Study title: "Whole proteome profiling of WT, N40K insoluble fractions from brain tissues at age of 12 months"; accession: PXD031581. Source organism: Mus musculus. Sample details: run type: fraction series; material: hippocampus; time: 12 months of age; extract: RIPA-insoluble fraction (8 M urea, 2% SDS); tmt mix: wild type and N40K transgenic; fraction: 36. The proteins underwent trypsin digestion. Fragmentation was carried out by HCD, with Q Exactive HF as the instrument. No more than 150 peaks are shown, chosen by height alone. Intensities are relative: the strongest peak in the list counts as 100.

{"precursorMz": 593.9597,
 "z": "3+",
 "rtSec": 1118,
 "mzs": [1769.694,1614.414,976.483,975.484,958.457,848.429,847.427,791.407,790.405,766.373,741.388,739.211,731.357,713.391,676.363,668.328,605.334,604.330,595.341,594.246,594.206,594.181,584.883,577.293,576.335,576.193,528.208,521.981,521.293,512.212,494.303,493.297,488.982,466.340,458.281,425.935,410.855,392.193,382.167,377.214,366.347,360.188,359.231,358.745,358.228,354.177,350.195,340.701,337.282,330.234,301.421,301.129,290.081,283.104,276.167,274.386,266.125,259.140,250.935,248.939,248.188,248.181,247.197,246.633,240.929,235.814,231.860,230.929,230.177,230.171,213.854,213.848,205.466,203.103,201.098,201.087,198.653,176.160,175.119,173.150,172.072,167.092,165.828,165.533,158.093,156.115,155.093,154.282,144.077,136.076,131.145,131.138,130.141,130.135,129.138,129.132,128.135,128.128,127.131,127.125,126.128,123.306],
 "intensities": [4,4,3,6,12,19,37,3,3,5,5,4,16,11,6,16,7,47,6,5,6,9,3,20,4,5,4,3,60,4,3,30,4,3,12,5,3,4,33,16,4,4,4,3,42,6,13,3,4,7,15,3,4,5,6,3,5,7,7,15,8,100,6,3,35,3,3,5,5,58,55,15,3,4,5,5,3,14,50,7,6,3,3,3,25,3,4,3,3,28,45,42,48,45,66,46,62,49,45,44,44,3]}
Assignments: y1 (175.12) | y2 (276.17) | y3 (377.21) | y5 (577.29) | y6 (676.36) | y7 (790.41) | y8 (847.43) | y9 (975.48) | b1 (358.23) | b2 (521.29) | b3 (668.33) | y1-NH3 (158.09) | y2-NH3 (259.14) | y3-NH3 (360.19) | y9-NH3 (958.46) | b3-CH4SO (604.33) | b4-CH4SO (741.39) | a1 (330.23) | a2 (493.30) | imm Y (136.08) | cleaved tag (230.17) | reporter ion (126.13) | reporter ion (127.13) | reporter ion (127.13) | reporter ion (128.13) | reporter ion (128.14) | reporter ion (129.13) | reporter ion (129.14) | reporter ion (130.14) | reporter ion (130.14) | reporter ion (131.14) | reporter ion (131.15) | b1 M+1 (359.23) | a2 M+1 (494.30) | b3-CH4SO M+1 (605.33) | y8 M+1 (848.43) | y9 M+1 (976.48)
Match: (tmt)-QYM(ox)HQGNVAETTR
Confidence in the match: 99%
Formula: C71[13C]4H119N22[15N]O25S
Calculated monoisotopic mass: 1778.8573 Da
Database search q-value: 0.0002
Protein match: Coiled-coil and C2 domain-containing protein 1B (Cc2d1b, Q8BRN9)
Residues whose order the peaks leave open: A9-E10